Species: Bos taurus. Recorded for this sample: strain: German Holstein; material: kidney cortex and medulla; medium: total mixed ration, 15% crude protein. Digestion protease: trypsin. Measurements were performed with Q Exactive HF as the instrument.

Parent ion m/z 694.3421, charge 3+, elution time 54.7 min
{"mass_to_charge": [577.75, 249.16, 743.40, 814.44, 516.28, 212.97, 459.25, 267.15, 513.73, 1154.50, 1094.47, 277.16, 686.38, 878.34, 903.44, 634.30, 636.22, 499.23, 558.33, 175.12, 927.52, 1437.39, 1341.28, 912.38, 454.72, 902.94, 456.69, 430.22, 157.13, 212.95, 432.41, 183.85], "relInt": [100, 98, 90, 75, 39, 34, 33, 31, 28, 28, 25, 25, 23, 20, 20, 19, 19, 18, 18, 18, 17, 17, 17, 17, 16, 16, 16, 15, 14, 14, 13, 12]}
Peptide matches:
1) YIMDHHDIEIAGGLGPSAGK | probable
Theoretical neutral mass: 2080.0048 Da
Precursor mass error: -0.1 ppm
Explained intensity: 65%
Bonds covered: 8 of 19
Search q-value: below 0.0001
Species: Bos taurus
Residues whose order the peaks leave open: Y1-I2, M3-D7, I8-E9, G13-L14, P16-K20
What each peak is: 249.16 a2, 277.16 b2, 456.69 b7++, 459.25 y5, 516.28 y6, 577.75 b9++, 634.30 b10++, 686.38 y8, 743.40 y9, 814.44 y10, 902.94 y18++, 903.44 y18++ 13C, 912.38 b7, 927.52 y11, 1154.50 b9